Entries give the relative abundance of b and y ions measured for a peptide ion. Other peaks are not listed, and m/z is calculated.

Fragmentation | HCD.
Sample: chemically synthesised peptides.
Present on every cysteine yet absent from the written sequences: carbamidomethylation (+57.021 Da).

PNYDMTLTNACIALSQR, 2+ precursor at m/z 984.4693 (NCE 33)
1756.836 <15%> y15
1593.772 <28%> y14
1478.745 <33%> y13
1347.705 <62%> y12
1246.657 <62%> y11
1133.573 <100%> y10
1032.526 <46%> y9
918.483 <23%> y8
847.445 <29%> y7
687.415 <9%> y6
621.234 <10%> b5
574.331 <21%> y5
503.294 <9%> y4
490.193 <62%> b4
390.210 <23%> y3
375.166 <19%> b3
303.178 <9%> y2
212.103 <83%> b2
175.119 <38%> y1

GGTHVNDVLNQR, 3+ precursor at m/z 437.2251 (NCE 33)
858.443 <1%> y7
780.363 <12%> b8
744.400 <2%> y6
681.295 <60%> b7
629.373 <4%> y5
566.268 <7%> b6
530.305 <100%> y4
452.225 <19%> b5
417.220 <65%> y3
353.157 <15%> b4
341.151 <5%> b7++
303.178 <16%> y2
216.098 <4%> b3
175.119 <40%> y1
115.050 <2%> b2

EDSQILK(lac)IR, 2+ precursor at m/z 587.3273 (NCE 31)
1044.605 <3%> y8
999.536 <1%> b8
929.578 <18%> y7
842.546 <15%> y6
714.487 <58%> y5
601.403 <100%> y4
573.251 <9%> b5
488.319 <50%> y3
460.167 <8%> b4
357.747 <1%> y5++
332.109 <1%> b3
301.205 <3%> y4++
288.203 <31%> y2
245.077 <11%> b2
175.119 <62%> y1